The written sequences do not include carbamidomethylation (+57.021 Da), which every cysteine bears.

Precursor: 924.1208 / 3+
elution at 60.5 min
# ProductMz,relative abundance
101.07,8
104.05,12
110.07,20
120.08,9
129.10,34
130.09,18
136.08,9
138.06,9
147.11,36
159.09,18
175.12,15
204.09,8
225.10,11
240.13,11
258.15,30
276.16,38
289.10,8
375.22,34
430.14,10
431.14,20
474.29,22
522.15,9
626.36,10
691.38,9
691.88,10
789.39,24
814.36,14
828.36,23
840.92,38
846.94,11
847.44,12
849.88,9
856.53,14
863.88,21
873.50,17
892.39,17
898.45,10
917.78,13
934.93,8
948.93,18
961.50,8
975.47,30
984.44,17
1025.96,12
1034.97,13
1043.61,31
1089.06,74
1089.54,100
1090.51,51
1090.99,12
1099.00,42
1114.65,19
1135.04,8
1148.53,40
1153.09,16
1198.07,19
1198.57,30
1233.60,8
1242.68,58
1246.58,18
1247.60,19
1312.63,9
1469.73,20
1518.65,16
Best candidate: MRGETTLWNPGCDHAGIATQVVVEK isolated at M+1 (probable)
Modified residues: only the fixed ones; Formula: C118H189N35O38S2; Explained intensity: 63%; Backbone bonds with an ion: 15 of 24; Protein: Valine--tRNA ligase (VARS1, P26640); Residues: 370-394; Species: Homo sapiens; Residues the ladder does not order: M1-L7, P10-D13
Annotation: 101.07: Imm-Q; 104.05: Imm-M; 110.07: Imm-H; 129.10: y1-H2O; 130.09: y1-NH3; 147.11: y1; 159.09: Imm-W; 258.15: y2-H2O; 276.16: y2; 375.22: y3; 430.14: internal-PGCD; 474.29: y4; 626.36: y12²⁺; 789.39: b7; 828.36: b14²⁺; 840.92: y16²⁺; 863.88: b15²⁺; 873.50: y8; 892.39: b16²⁺; 917.78: precursor-H2O³⁺; 948.93: b17²⁺; 975.47: b8; 984.44: b18²⁺; 1025.96: b19-H2O²⁺; 1034.97: b19²⁺; 1043.61: y10; 1089.54: y20-NH3²⁺; 1099.00: b20²⁺; 1114.65: y11; 1148.53: b21²⁺; 1198.07: b22²⁺; 1198.57: b22²⁺ isotope; 1247.60: b23²⁺; 1518.65: b13

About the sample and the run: Species: Homo sapiens. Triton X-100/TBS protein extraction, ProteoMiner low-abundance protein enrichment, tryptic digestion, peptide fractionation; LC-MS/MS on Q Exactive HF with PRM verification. Sample details: material: bladder tissue; method: LC-MS/MS, Q Exactive HF. Proteolysis: trypsin. Dissociation method: HCD.